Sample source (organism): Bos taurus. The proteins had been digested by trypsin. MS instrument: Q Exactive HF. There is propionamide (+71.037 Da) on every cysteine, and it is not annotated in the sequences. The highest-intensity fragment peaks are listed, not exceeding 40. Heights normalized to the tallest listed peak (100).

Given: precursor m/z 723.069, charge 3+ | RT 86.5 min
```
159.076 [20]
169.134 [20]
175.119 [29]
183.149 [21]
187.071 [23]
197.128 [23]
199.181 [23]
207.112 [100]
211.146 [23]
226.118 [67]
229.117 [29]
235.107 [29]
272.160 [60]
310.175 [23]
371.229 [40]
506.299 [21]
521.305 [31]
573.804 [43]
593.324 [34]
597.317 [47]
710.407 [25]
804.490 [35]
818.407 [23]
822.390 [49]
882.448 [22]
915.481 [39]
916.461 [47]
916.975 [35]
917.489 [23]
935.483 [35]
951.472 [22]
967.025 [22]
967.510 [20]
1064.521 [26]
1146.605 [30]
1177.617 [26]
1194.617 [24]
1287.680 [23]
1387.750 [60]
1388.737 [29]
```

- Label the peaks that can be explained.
  y12 1387.750 | b3 272.160 | y7 822.390 | y8 935.483 | y5 593.324 | y10 1177.617 | y9 1064.521 | y8-18 917.489 | y2 310.175 | y4 506.299 | b2 159.076

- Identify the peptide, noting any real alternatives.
  SAILGLPQPLLELNDSPVYK
Confidence in the match: 0.99

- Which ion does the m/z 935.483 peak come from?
  m/z 935.483 is due to y8, that is, the last 8 residues (LNDSPVYK), charge 1+.

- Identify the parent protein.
  Exportin-5 (XPO5, A0A3Q1ME79), residues 807 to 826.